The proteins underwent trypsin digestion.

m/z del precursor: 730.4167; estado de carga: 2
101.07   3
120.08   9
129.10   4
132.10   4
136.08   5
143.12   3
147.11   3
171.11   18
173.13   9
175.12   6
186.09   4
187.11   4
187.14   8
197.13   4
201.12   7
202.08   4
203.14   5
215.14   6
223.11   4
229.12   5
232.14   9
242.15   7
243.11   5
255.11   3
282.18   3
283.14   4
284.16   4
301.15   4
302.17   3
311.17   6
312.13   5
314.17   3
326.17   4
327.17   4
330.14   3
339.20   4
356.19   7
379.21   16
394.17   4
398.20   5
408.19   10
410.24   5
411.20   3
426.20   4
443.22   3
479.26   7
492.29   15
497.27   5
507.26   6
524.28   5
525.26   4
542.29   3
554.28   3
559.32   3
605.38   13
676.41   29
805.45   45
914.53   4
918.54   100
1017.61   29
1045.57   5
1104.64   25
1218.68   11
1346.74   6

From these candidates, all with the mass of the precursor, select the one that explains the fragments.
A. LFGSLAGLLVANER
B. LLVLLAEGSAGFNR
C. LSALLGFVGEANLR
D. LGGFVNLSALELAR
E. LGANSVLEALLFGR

Answer: E
Matched b and y fragment ions: 2 for A, 2 for B, 3 for C, 3 for D and 17 for E.

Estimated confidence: 0.99
Peak identities: 120.08 = Imm-F | 143.12 = a2 | 171.11 = b2 | 175.12 = y1 | 186.09 = internal AN | 187.11 = internal SV | 202.08 = internal NS | 232.14 = y2 | 242.15 = b3 | 243.11 = internal GAN | 283.14 = internal NSV-H2O | 301.15 = internal NSV | 314.17 = internal LEA | 330.14 = internal GANS | 356.19 = b4 | 379.21 = y3 | 426.20 = b5-NH3 | 443.22 = b5 | 492.29 = y4 | 524.28 = b6-H2O | 525.26 = b6-NH3 | 542.29 = b6 | 605.38 = y5 | 676.41 = y6 | 805.45 = y7 | 918.54 = y8 | 1017.61 = y9 | 1104.64 = y10 | 1218.68 = y11 | 1346.74 = y13